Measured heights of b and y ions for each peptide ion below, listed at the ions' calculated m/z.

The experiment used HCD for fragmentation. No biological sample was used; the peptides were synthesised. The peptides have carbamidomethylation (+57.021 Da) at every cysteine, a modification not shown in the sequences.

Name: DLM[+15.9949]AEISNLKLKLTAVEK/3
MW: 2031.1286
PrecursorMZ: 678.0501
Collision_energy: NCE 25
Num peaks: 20
147.113 4 y1
229.118 19 b2
276.155 2 y2
376.154 23 b3
447.191 8 b4
451.289 2 y8^2
515.337 2 y9^2
547.309 1 y5
571.879 2 y10^2
576.233 10 b5
628.900 4 y11^2
660.393 4 y6
689.317 3 b6
728.958 34 y13^2
788.488 2 y7
793.480 40 y14^2
828.998 100 y15^2
878.997 2 b16^2
902.516 62 y16^2
943.519 2 b17^2

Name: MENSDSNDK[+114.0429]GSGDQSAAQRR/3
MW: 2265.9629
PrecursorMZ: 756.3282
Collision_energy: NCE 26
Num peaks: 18
261.090 28 b2
265.662 2 y4^2
375.133 7 b3
408.725 8 y7^2
462.165 3 b4
494.750 3 y9^2
538.266 2 y10^2
566.776 9 y11^2
577.192 7 b5
687.845 18 y12^2
802.380 7 y14^2
816.443 2 y7
845.896 32 y15^2
893.294 2 b8
903.410 25 y16^2
946.926 44 y17^2
1003.947 100 y18^2
1068.469 23 y19^2

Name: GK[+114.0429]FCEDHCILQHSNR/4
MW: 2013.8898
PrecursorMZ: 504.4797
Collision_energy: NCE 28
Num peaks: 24
175.119 3 y1
257.130 6 y4^2
300.167 8 b2
321.159 2 y5^2
376.194 14 y3
377.701 3 y6^2
388.861 5 y9^3
427.204 5 y10^3
447.235 6 b3
513.253 15 y4
514.259 11 y8^2
523.561 18 y12^3
572.584 100 y13^3
582.788 8 y9^2
631.258 5 b9^2
640.302 8 y10^2
641.311 13 y5
653.297 8 y14^3
687.800 5 b10^2
704.823 14 y11^2
751.829 2 b11^2
754.395 6 y6
784.838 9 y12^2
858.372 6 y13^2

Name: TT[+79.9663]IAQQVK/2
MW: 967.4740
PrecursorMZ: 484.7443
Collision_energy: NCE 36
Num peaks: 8
147.113 21 y1
246.181 12 y2
283.069 3 b2
343.713 2 y6^2
374.240 12 y3
502.298 15 y4
573.336 100 y5
686.420 21 y6

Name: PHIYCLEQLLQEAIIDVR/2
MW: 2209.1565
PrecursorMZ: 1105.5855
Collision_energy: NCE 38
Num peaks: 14
175.119 16 y1
235.119 100 b2
274.187 68 y2
348.203 14 b3
389.214 3 y3
502.298 1 y4
511.266 2 b4
671.297 1 b5
686.420 4 y6
815.462 1 y7
943.521 2 y8
1041.482 1 b8
1056.605 3 y9
1169.689 1 y10

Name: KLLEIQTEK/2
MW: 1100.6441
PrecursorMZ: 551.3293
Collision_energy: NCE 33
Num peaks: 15
147.113 49 y1
242.186 19 b2
276.155 13 y2
355.270 9 b3
377.203 43 y3
484.313 8 b4
505.262 28 y4
597.397 13 b5
618.346 38 y5
725.456 8 b6
747.388 40 y6
826.503 6 b7
860.472 100 y7
955.546 11 b8
973.556 51 y8

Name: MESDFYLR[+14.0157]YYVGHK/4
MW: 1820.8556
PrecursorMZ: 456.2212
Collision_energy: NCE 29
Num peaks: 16
147.113 15 y1
261.090 31 b2
284.172 4 y2
341.193 27 y3
348.122 3 b3
440.262 19 y4
463.149 20 b4
468.756 23 y7^2
525.298 100 y8^2
528.745 5 b8^2
603.325 5 y5
606.830 95 y9^2
610.218 4 b5
680.364 48 y10^2
737.878 27 y11^2
781.394 8 y12^2

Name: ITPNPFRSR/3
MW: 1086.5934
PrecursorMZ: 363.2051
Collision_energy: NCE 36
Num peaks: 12
175.119 31 y1
215.139 19 b2
262.151 26 y2
283.164 4 y4^2
331.690 100 y5^2
388.712 51 y6^2
418.252 6 y3
437.238 77 y7^2
487.762 7 y8^2
565.320 8 y4
662.373 40 y5
776.416 13 y6

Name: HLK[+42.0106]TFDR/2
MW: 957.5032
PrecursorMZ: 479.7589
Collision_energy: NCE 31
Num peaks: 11
175.119 39 y1
251.150 50 b2
411.229 3 y6^2
421.256 6 b3
437.214 3 y3
522.303 2 b4
538.262 24 y4
669.372 2 b5
708.367 100 y5
784.399 8 b6
821.452 80 y6

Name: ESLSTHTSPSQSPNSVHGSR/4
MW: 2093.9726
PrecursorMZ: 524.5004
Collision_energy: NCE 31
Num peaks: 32
175.119 6 y1
217.082 11 b2
228.619 15 y4^2
262.151 5 y2
285.147 12 y8^3
314.158 4 y9^3
319.172 35 y3
321.670 5 y6^2
378.691 12 y7^2
418.206 33 y12^3
427.217 100 y8^2
456.231 56 y4
470.733 85 y9^2
518.246 3 b5
526.585 9 y15^3
534.763 7 y10^2
555.300 14 y5
560.268 6 y16^3
578.267 22 b11^2
589.279 15 y17^3
626.805 26 y12^2
626.973 8 y18^3
642.332 23 y6
655.984 3 y19^3
670.310 9 b13^2
720.845 3 y14^2
756.375 23 y7
789.374 8 y15^2
853.427 55 y8
883.414 2 y17^2
940.460 18 y9
1068.518 3 y10

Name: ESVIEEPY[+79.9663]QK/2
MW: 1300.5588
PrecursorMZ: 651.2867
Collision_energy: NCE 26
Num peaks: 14
147.113 5 y1
217.082 13 b2
316.150 43 b3
429.234 11 b4
437.173 3 y6^2
493.715 22 y7^2
543.249 10 y8^2
558.277 9 b5
615.254 100 y4
687.320 3 b6
744.296 34 y5
873.339 76 y6
986.423 78 y7
1085.491 15 y8

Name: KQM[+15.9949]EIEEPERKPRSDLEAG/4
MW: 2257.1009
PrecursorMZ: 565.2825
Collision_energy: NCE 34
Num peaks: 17
147.076 35 y2
257.161 3 b2
267.123 2 b4^2
404.196 3 b3
533.239 15 b4
564.810 3 y10^2
618.978 2 y16^3
623.976 36 b15^3
646.323 7 b5
661.670 23 b16^3
677.857 12 y12^2
704.685 100 b17^3
728.364 16 b18^3
742.379 3 y13^2
775.365 7 b6
806.900 6 y14^2
904.408 3 b7